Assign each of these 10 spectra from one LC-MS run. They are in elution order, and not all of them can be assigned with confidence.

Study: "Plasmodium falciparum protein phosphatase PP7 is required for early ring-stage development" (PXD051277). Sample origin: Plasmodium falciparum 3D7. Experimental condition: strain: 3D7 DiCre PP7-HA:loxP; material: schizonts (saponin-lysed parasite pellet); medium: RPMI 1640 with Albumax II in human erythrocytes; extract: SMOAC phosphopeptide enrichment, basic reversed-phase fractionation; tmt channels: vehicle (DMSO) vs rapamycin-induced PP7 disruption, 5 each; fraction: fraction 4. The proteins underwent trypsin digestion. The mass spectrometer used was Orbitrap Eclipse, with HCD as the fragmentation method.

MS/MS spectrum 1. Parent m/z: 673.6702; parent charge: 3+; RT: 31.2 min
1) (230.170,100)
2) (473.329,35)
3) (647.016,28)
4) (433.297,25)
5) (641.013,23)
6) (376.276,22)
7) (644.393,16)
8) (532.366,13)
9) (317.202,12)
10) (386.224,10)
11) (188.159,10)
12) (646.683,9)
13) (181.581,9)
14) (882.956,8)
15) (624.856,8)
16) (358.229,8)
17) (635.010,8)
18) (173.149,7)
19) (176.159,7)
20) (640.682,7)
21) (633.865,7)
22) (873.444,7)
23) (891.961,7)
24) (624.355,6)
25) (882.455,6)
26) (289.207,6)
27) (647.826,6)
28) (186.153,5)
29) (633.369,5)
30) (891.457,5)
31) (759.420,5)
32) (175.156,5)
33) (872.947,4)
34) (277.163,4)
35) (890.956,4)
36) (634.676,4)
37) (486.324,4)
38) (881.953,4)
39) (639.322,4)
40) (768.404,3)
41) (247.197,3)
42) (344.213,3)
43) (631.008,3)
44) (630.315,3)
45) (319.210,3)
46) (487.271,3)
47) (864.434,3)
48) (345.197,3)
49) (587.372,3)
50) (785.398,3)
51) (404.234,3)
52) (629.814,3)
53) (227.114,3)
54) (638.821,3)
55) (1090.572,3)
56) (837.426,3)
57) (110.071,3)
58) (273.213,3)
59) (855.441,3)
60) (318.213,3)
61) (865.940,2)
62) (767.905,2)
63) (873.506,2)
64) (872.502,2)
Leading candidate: [TMT6plex]-SST[Phospho]GSSSSRLDGNPK[TMT6plex] at M+1 (very weak, 20%); alternatively [TMT6plex]-SSTGSS[Phospho]SSRLDGNPK[TMT6plex] at M+1 (very weak, 20%); alternatively [TMT6plex]-SSTGS[Phospho]SSSRLDGNPK[TMT6plex] at M+1 (very weak, 15%); alternatively [TMT6plex]-SS[Phospho]TGSSSSRLDGNPK[TMT6plex] at M+1 (very weak, 15%); alternatively other (very weak, 30%)
The peaks do not settle the modification site.
Observed mass: 2017.989 Da (M+1 peak)
Peaks accounted for (first sequence): [(376.276, "y1+"), (473.329, "y2+"), (587.372, "y3+"), (644.393, "y4+"), (759.420, "y5+"), (872.502, "y6+"), (317.202, "b1+"), (404.234, "b2+"), (386.224, "b2-H2O+"), (487.271, "b3-H3PO4+"), (638.821, "b11-H3PO4++"), (289.207, "a1+"), (640.682, "prec-H3PO4+++"), (230.170, "intact tag"), (639.322, "b11-H3PO4++ iso1"), (641.013, "prec-H3PO4+++ iso1"), (873.506, "y6+ iso1")]

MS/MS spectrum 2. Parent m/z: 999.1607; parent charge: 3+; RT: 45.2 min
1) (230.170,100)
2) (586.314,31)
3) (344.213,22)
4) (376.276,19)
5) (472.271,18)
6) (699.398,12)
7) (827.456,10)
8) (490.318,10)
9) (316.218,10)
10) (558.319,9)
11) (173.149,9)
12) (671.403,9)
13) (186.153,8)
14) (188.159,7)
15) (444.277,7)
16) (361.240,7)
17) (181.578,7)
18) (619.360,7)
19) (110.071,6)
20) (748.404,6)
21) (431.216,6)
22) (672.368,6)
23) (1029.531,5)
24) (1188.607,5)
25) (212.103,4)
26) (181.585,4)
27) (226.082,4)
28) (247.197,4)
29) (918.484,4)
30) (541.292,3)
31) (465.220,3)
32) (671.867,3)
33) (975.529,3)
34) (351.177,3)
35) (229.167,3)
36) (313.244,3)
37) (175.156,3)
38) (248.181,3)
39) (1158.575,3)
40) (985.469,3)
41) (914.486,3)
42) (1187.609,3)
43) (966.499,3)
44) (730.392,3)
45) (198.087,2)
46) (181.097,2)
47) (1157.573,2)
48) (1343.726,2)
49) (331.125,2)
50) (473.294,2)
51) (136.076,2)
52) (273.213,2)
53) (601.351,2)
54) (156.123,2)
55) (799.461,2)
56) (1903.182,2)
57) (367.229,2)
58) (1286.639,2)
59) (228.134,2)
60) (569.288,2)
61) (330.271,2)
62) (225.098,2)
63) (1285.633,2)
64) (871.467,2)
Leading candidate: [TMT6plex]-NQNIQSNEQSVT[Phospho]PNRNIEENK[TMT6plex] at M+1 (moderate, 70%); alternatively [TMT6plex]-NQNIQSNEQS[Phospho]VTPNRNIEENK[TMT6plex] at M+1 (very weak, 25%)
The peaks do not settle the modification site.
Taxon: Plasmodium falciparum
Observed mass: 2994.460 Da (M+1 peak)
Peaks accounted for (first sequence): [(376.276, "y1+"), (490.318, "y2+"), (619.360, "y3+"), (748.404, "y4+"), (975.529, "y6+"), (671.867, "y9++"), (344.213, "b1+"), (472.271, "b2+"), (586.314, "b3+"), (699.398, "b4+"), (827.456, "b5+"), (914.486, "b6+"), (1157.573, "b8+"), (1285.633, "b9+"), (473.294, "y2-NH3+"), (601.351, "y3-H2O+"), (730.392, "y4-H2O+"), (569.288, "b3-NH3+"), (316.218, "a1+"), (444.277, "a2+"), (558.319, "a3+"), (671.403, "a4+"), (799.461, "a5+"), (212.103, "internal PN"), (228.134, "internal NI"), (331.125, "internal SNE"), (230.170, "intact tag"), (672.368, "y9++ iso1"), (1158.575, "b8+ iso1"), (1286.639, "b9+ iso1")]

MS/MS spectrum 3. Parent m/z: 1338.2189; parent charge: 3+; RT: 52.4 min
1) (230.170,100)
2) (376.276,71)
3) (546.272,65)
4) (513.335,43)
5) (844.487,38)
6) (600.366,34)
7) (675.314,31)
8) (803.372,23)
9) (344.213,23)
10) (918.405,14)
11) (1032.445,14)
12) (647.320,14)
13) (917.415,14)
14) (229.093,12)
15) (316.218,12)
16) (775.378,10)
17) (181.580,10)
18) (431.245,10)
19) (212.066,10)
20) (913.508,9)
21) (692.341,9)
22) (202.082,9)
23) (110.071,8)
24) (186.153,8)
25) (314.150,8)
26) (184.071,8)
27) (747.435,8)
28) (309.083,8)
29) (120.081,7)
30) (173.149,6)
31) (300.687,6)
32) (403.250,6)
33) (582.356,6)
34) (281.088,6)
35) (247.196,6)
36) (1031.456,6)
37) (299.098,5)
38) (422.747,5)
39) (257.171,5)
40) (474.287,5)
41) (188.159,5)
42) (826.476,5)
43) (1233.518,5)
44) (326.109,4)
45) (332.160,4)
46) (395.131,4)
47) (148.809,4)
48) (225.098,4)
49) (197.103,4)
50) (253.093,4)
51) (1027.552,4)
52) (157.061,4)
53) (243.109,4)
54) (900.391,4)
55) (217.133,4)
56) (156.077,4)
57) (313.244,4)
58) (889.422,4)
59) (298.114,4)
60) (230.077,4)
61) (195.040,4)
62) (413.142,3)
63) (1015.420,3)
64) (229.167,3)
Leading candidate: [TMT6plex]-NSDEQNNSNNNNNNSSSSNFC[Carbamidomethyl]SNNNS[Phospho]PFSHK[TMT6plex] at M+1 (weak, 55%); alternatively [TMT6plex]-NSDEQNN[Deamidated]SNNNNNNSSSS[Phospho]NFC[Carbamidomethyl]SNNNSPFSHK[TMT6plex] (very weak, 15%); alternatively [TMT6plex]-NSDEQN[Deamidated]NSNNNNNNSSSS[Phospho]NFC[Carbamidomethyl]SNNNSPFSHK[TMT6plex] (very weak, 10%); alternatively [TMT6plex]-NSDEQNNSN[Deamidated]NNNNNSSSS[Phospho]NFC[Carbamidomethyl]SNNNSPFSHK[TMT6plex] (very weak, 5%); alternatively other (very weak, 15%)
Taxon: Plasmodium falciparum
Observed mass: 4011.635 Da (M+1 peak)
Peaks accounted for (first sequence): [(376.276, "y1+"), (513.335, "y2+"), (257.171, "y2++"), (600.366, "y3+"), (300.687, "y3++"), (747.435, "y4+"), (844.487, "y5+"), (422.747, "y5++"), (344.213, "b1+"), (431.245, "b2+"), (546.272, "b3+"), (675.314, "b4+"), (803.372, "b5+"), (917.415, "b6+"), (1031.456, "b7+"), (582.356, "y3-H2O+"), (826.476, "y5-H2O+"), (913.508, "y6-H3PO4+"), (1027.552, "y7-H3PO4+"), (900.391, "b6-NH3+"), (316.218, "a1+"), (403.250, "a2+"), (647.320, "a4+"), (775.378, "a5+"), (889.422, "a6+"), (184.071, "internal NS-H2O"), (197.103, "internal SH-CO"), (202.082, "internal NS"), (225.098, "internal SH"), (229.093, "internal NN"), (243.109, "internal QN"), (314.150, "internal PFS-H2O"), (332.160, "internal PFS"), (110.071, "imm(H)"), (120.081, "imm(F)"), (230.170, "intact tag")]

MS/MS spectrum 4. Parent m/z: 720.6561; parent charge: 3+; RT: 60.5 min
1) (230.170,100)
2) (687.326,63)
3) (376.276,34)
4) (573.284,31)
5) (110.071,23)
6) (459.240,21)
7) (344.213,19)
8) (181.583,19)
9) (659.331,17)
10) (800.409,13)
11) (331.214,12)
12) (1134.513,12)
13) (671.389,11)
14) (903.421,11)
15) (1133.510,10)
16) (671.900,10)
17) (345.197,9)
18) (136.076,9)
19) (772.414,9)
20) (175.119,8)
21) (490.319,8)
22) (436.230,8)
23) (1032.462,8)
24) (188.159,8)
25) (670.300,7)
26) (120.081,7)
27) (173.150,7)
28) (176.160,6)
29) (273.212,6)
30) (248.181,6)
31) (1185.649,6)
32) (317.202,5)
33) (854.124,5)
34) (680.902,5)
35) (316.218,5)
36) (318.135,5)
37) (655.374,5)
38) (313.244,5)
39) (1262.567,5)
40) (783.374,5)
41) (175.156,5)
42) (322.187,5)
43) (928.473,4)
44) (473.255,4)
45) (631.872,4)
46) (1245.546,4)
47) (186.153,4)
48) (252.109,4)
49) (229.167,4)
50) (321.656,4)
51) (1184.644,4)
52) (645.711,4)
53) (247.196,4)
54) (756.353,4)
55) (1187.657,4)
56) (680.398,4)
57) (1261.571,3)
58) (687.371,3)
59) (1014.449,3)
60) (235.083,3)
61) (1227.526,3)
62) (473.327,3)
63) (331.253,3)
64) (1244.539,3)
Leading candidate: [TMT6plex]-NDNNLQTEFS[Phospho]NHNFR at M+1 (strong, 95%)
Share of listed intensity explained: 60%
Taxon: Plasmodium falciparum
Observed mass: 2158.946 Da (M+1 peak)
Peaks accounted for: [(175.119, "y1+"), (322.187, "y2+"), (436.230, "y3+"), (344.213, "b1+"), (459.240, "b2+"), (573.284, "b3+"), (687.326, "b4+"), (800.409, "b5+"), (928.473, "b6+"), (756.353, "y6-H3PO4+"), (903.421, "y7-H3PO4+"), (1032.462, "y8-H3PO4+"), (1133.510, "y9-H3PO4+"), (1261.571, "y10-H3PO4+"), (670.300, "b4-NH3+"), (316.218, "a1+"), (659.331, "a4+"), (772.414, "a5+"), (110.071, "imm(H)"), (120.081, "imm(F)"), (230.170, "intact tag"), (1134.513, "y9-H3PO4+ iso1"), (1262.567, "y10-H3PO4+ iso1")]

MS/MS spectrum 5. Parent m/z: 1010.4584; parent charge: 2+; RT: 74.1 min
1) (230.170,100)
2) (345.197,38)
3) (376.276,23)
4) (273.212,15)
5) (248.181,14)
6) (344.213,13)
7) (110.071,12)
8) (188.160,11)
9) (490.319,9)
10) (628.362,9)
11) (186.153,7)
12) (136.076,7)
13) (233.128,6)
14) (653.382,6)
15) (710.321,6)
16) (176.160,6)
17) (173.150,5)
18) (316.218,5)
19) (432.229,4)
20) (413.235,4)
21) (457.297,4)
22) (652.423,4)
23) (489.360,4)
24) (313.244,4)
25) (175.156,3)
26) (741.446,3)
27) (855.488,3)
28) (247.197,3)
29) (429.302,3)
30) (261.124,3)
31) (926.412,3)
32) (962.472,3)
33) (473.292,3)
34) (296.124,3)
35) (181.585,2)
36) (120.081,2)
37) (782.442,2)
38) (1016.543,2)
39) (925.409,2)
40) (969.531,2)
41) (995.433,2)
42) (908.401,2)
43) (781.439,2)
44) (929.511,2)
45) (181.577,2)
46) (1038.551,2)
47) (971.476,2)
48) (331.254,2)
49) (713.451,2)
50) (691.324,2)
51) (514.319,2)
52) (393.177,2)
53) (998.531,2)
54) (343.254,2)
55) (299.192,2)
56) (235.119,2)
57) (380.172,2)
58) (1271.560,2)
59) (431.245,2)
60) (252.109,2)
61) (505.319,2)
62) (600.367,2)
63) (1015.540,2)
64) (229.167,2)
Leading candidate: [TMT6plex]-N[Deamidated]SYDT[Phospho]NSFQYNK[TMT6plex] (moderate, 65%); alternatively [TMT6plex]-NSYDT[Phospho]N[Deamidated]SFQYNK[TMT6plex] (very weak, 10%); alternatively other (very weak, 25%)
Observed mass: 2018.902 Da
Peaks accounted for (first sequence): [(376.276, "y1+"), (490.319, "y2+"), (653.382, "y3+"), (781.439, "y4+"), (1015.540, "y6+"), (345.197, "b1+"), (432.229, "b2+"), (710.321, "b4+"), (473.292, "y2-NH3+"), (120.081, "imm(F)"), (136.076, "imm(Y)"), (230.170, "intact tag")]

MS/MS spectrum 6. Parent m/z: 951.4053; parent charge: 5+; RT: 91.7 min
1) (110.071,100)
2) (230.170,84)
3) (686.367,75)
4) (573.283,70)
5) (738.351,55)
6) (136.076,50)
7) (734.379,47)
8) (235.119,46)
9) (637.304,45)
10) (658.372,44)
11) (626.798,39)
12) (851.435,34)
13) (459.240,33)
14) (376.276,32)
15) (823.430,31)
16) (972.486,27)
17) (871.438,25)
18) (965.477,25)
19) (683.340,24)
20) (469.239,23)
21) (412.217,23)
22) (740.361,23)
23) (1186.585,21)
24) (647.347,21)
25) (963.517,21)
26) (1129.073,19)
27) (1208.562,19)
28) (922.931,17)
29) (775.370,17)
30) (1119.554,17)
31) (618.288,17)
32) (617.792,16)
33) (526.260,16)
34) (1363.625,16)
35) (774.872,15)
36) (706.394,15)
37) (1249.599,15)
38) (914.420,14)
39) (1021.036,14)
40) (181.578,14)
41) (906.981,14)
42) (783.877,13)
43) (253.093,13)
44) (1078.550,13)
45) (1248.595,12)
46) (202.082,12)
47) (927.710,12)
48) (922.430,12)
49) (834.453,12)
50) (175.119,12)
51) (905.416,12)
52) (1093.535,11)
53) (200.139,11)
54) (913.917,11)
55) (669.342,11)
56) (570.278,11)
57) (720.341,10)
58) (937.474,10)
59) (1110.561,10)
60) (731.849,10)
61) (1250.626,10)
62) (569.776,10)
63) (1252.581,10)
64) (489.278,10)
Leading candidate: [TMT6plex]-NDNIHNNSNINSYNIYPHS[Phospho]DIS[Phospho]S[Phospho]VAHDEFTHSSASINR (very weak, 30%); alternatively [TMT6plex]-NDNIHNNSNINSYNIY[Phospho]PHS[Phospho]DISS[Phospho]VAHDEFTHSSASINR (very weak, 20%); alternatively [TMT6plex]-NDNIHNNSNINSYNIY[Phospho]PHS[Phospho]DIS[Phospho]SVAHDEFTHSSASINR (very weak, 15%); alternatively [TMT6plex]-NDNIHNNSNINSYNIY[Phospho]PHSDIS[Phospho]S[Phospho]VAHDEFTHSSASINR (very weak, 10%); alternatively other (very weak, 25%)
The peaks do not settle the modification site.
Observed mass: 4751.990 Da
Peaks accounted for (first sequence): [(175.119, "y1+"), (489.278, "y4+"), (647.347, "y6+"), (734.379, "y7+"), (871.438, "y8+"), (972.486, "y9+"), (1119.554, "y10+"), (1248.595, "y11+"), (1363.625, "y12+"), (459.240, "b2+"), (573.283, "b3+"), (686.367, "b4+"), (823.430, "b5+"), (412.217, "b5++"), (937.474, "b6+"), (469.239, "b6++"), (526.260, "b7++"), (569.776, "b8++"), (1252.581, "b9+"), (626.798, "b9++"), (683.340, "b10++"), (740.361, "b11++"), (783.877, "b12++"), (922.430, "b14++"), (669.342, "b4-NH3+"), (617.792, "b9-H2O++"), (618.288, "b9-NH3++"), (731.849, "b11-NH3++"), (774.872, "b12-H2O++"), (775.370, "b12-NH3++"), (913.917, "b14-NH3++"), (658.372, "a4+"), (202.082, "internal NS"), (235.119, "internal PH"), (253.093, "internal HD"), (110.071, "imm(H)"), (136.076, "imm(Y)"), (230.170, "intact tag"), (570.278, "b8++ iso1"), (914.420, "b14-NH3++ iso1"), (922.931, "b14++ iso1"), (1249.599, "y11+ iso1")]

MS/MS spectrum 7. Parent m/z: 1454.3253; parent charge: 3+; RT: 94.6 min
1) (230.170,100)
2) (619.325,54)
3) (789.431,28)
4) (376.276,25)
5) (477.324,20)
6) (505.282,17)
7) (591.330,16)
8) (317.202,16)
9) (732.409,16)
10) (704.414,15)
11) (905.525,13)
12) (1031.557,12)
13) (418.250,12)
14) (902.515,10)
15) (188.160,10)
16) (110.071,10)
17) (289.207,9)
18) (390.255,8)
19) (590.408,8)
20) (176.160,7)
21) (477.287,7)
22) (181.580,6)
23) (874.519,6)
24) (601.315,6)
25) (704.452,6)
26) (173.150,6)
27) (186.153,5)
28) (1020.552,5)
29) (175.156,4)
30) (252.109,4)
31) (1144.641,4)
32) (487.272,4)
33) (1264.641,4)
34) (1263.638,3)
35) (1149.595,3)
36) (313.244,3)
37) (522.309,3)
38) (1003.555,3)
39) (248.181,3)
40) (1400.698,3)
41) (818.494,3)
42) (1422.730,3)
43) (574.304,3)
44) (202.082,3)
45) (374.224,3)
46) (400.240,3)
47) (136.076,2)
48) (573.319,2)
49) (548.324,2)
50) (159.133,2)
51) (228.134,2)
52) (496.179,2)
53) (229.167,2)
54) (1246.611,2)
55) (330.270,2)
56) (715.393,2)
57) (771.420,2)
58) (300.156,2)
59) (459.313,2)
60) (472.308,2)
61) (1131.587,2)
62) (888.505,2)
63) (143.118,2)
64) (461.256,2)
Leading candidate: [TMT6plex]-STSNIGIELYDNEK[TMT6plex]NS[Phospho]DDS[Phospho]C[Carbamidomethyl]VHNEDSNNLTK[TMT6plex] at M+1 (strong, 85%); alternatively [TMT6plex]-STSNIGIELY[Phospho]DNEK[TMT6plex]NS[Phospho]DDSC[Carbamidomethyl]VHNEDSNNLTK[TMT6plex] at M+1 (very weak, 5%)
The peaks do not settle the modification site.
Share of listed intensity explained: 87%
Taxon: Plasmodium falciparum
Observed mass: 4359.954 Da (M+1 peak)
Peaks accounted for (first sequence): [(376.276, "y1+"), (477.324, "y2+"), (590.408, "y3+"), (704.452, "y4+"), (818.494, "y5+"), (905.525, "y6+"), (1020.552, "y7+"), (1149.595, "y8+"), (1263.638, "y9+"), (1400.698, "y10+"), (317.202, "b1+"), (418.250, "b2+"), (505.282, "b3+"), (619.325, "b4+"), (732.409, "b5+"), (789.431, "b6+"), (902.515, "b7+"), (1031.557, "b8+"), (1144.641, "b9+"), (1422.730, "b11+"), (459.313, "y2-H2O+"), (888.505, "y6-NH3+"), (1131.587, "y8-H2O+"), (1246.611, "y9-NH3+"), (400.240, "b2-H2O+"), (487.272, "b3-H2O+"), (601.315, "b4-H2O+"), (771.420, "b6-H2O+"), (289.207, "a1+"), (390.255, "a2+"), (477.287, "a3+"), (591.330, "a4+"), (704.414, "a5+"), (874.519, "a7+"), (202.082, "internal SN"), (228.134, "internal NI"), (252.109, "internal HN"), (300.156, "internal GIE"), (472.308, "internal K[TMT6plex]N"), (496.179, "internal HNED"), (715.393, "internal NEK[TMT6plex]N"), (110.071, "imm(H)"), (136.076, "imm(Y)"), (230.170, "intact tag"), (1264.641, "y9+ iso1")]

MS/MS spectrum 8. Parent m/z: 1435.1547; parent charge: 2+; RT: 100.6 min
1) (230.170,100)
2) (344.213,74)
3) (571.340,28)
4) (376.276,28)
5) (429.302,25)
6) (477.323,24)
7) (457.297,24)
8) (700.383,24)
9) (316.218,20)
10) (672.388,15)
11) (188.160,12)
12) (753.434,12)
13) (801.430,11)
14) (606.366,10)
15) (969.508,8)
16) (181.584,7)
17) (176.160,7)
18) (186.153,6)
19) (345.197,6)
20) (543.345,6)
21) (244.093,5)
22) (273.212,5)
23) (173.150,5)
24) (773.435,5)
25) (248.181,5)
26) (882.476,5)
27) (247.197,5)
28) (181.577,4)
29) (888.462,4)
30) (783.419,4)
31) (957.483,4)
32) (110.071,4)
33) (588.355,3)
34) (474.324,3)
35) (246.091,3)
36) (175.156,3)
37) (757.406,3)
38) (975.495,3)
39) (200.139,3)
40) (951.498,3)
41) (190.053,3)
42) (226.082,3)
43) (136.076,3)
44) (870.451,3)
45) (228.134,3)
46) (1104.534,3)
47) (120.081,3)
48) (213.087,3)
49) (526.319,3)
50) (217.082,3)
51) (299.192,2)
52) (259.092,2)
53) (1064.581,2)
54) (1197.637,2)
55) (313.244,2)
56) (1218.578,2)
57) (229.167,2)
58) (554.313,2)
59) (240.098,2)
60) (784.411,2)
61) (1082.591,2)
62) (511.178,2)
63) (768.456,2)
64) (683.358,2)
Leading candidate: [TMT6plex]-NINETSSENENMNIS[Phospho]EFETK[TMT6plex] at M+1 (strong, 95%)
Share of listed intensity explained: 80%
Taxon: Plasmodium falciparum
Observed mass: 2868.295 Da (M+1 peak)
Peaks accounted for: [(376.276, "y1+"), (477.323, "y2+"), (606.366, "y3+"), (753.434, "y4+"), (882.476, "y5+"), (344.213, "b1+"), (457.297, "b2+"), (571.340, "b3+"), (700.383, "b4+"), (801.430, "b5+"), (888.462, "b6+"), (975.495, "b7+"), (1104.534, "b8+"), (1218.578, "b9+"), (588.355, "y3-H2O+"), (951.498, "y6-H3PO4+"), (1064.581, "y7-H3PO4+"), (554.313, "b3-NH3+"), (683.358, "b4-NH3+"), (783.419, "b5-H2O+"), (784.411, "b5-NH3+"), (870.451, "b6-H2O+"), (957.483, "b7-H2O+"), (316.218, "a1+"), (429.302, "a2+"), (543.345, "a3+"), (672.388, "a4+"), (773.435, "a5+"), (200.139, "internal IN-CO"), (217.082, "internal SE"), (226.082, "internal NE-H2O"), (228.134, "internal IN"), (244.093, "internal NE"), (246.091, "internal NM"), (120.081, "imm(F)"), (230.170, "intact tag")]

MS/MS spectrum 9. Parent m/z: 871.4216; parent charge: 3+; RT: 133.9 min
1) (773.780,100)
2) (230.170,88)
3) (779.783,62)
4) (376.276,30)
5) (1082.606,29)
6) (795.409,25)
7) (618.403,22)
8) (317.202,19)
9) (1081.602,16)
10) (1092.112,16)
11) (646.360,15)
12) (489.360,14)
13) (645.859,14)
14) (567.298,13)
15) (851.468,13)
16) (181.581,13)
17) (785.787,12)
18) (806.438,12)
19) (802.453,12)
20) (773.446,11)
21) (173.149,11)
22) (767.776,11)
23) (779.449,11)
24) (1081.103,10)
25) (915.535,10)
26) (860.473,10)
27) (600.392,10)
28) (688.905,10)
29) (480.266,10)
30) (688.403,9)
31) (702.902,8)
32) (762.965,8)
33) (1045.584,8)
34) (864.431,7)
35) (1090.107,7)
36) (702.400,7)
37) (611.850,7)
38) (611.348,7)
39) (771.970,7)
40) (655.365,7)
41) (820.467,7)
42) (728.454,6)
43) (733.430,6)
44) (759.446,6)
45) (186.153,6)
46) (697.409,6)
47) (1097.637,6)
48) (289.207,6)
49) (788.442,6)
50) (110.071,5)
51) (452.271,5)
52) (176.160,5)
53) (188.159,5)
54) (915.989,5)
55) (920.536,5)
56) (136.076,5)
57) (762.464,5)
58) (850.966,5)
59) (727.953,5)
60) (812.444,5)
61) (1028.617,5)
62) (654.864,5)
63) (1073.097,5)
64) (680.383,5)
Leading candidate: [TMT6plex]-SYSLDS[Phospho]K[TMT6plex]S[Phospho]IIS[Phospho]DELK[TMT6plex] (very strong, 98%)
Share of listed intensity explained: 36%
Taxon: Plasmodium falciparum
Observed mass: 2611.243 Da
Peaks accounted for: [(376.276, "y1+"), (489.360, "y2+"), (618.403, "y3+"), (733.430, "y4+"), (317.202, "b1+"), (480.266, "b2+"), (567.298, "b3+"), (680.383, "b4+"), (795.409, "b5+"), (600.392, "y3-H2O+"), (802.453, "y5-H3PO4+"), (915.535, "y6-H3PO4+"), (1028.617, "y7-H3PO4+"), (864.431, "b6-H3PO4+"), (611.348, "b7-H3PO4++"), (289.207, "a1+"), (452.271, "a2+"), (136.076, "imm(Y)"), (230.170, "intact tag"), (611.850, "b7-H3PO4++ iso1")]

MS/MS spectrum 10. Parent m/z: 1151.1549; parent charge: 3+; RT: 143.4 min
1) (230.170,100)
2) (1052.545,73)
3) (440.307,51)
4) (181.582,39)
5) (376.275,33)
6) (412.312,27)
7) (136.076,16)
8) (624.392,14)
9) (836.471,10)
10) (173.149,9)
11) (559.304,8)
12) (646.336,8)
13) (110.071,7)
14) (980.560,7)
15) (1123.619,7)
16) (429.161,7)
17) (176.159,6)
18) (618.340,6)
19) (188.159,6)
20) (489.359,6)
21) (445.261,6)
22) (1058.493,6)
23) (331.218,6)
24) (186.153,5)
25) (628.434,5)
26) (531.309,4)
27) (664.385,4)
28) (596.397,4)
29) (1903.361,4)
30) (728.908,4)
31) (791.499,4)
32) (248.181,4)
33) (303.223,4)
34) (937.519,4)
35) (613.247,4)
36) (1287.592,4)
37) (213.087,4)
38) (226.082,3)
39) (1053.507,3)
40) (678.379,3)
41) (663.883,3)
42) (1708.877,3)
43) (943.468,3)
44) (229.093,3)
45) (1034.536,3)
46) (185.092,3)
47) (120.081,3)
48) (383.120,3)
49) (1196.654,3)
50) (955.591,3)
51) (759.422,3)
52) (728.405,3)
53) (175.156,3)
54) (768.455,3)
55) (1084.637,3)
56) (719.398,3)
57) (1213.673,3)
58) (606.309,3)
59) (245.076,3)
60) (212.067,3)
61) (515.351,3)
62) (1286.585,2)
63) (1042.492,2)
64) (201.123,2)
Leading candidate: [TMT6plex]-TNNSLS[Phospho]DDNNYS[Phospho]S[Phospho]DELEEFYLRK[TMT6plex] (very weak, 35%); alternatively [TMT6plex]-TNNSLS[Phospho]DDNNY[Phospho]SS[Phospho]DELEEFYLRK[TMT6plex] (very weak, 30%); alternatively [TMT6plex]-TNNSLS[Phospho]DDNNY[Phospho]S[Phospho]SDELEEFYLRK[TMT6plex] (very weak, 30%)
The peaks do not settle the modification site.
Taxon: Plasmodium falciparum
Observed mass: 3450.443 Da
Peaks accounted for (first sequence): [(376.275, "y1+"), (955.591, "y5+"), (1084.637, "y6+"), (1213.673, "y7+"), (663.883, "y8++"), (728.405, "y9++"), (331.218, "b1+"), (445.261, "b2+"), (559.304, "b3+"), (646.336, "b4+"), (759.422, "b5+"), (515.351, "y2-NH3+"), (628.434, "y3-NH3+"), (791.499, "y4-NH3+"), (1196.654, "y7-NH3+"), (719.398, "y9-H2O++"), (943.468, "b7-H3PO4+"), (1058.493, "b8-H3PO4+"), (1286.585, "b10-H3PO4+"), (303.223, "a1+"), (531.309, "a3+"), (618.340, "a4+"), (120.081, "imm(F)"), (136.076, "imm(Y)"), (230.170, "intact tag"), (664.385, "y8++ iso1"), (728.908, "y9++ iso1"), (1287.592, "b10-H3PO4+ iso1")]